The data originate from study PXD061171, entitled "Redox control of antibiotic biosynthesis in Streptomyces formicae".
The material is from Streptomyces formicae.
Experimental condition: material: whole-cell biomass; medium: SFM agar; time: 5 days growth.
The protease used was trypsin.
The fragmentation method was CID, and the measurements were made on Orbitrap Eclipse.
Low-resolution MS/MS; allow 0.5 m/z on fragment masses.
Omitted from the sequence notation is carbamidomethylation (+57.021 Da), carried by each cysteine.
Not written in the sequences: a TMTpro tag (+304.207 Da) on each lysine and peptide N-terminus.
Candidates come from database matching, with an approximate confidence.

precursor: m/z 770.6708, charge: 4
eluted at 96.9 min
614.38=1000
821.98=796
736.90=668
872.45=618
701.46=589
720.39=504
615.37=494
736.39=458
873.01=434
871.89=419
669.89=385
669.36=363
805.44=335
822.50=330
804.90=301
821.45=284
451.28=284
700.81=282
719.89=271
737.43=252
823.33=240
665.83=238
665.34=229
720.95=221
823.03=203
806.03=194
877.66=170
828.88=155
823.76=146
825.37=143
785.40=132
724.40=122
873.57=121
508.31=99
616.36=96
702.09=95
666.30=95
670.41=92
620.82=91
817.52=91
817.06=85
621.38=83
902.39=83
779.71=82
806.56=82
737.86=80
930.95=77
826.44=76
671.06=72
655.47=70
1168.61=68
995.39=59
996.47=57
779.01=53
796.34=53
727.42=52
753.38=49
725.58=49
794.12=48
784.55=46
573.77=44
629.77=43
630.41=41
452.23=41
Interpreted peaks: y1 +K at 451.28; y2 +Y at 614.38; y3 +I at 727.42; y4 +G at 784.55; y10(2+) at 669.36; y11(2+) +T at 719.89; y13(2+) +GL at 805.44; b12(2+) at 736.39; b14(2+) +GL at 821.45; b15(2+) +T at 872.45; y1 isotope at 452.23; y2 isotope at 615.37
Best candidate: TFAAYGETLAAAGLTPNDGLGGIYK
Match probability: 90%
Molecular formula: C128[13C]14H221N29[15N]4O42
Precursor error: +0.6 ppm
Explained intensity: 31%
Cleavages seen: 7 of 24
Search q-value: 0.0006
Protein match: Isocitrate dehydrogenase [NADP] (KY5_1371c, A0A291Q3V9)
Protein positions: 278-302
Taxon: Streptomyces formicae
Observed mass: 3078.654 Da
Order taken from the database: T1-A12, G13-L14, P16-G21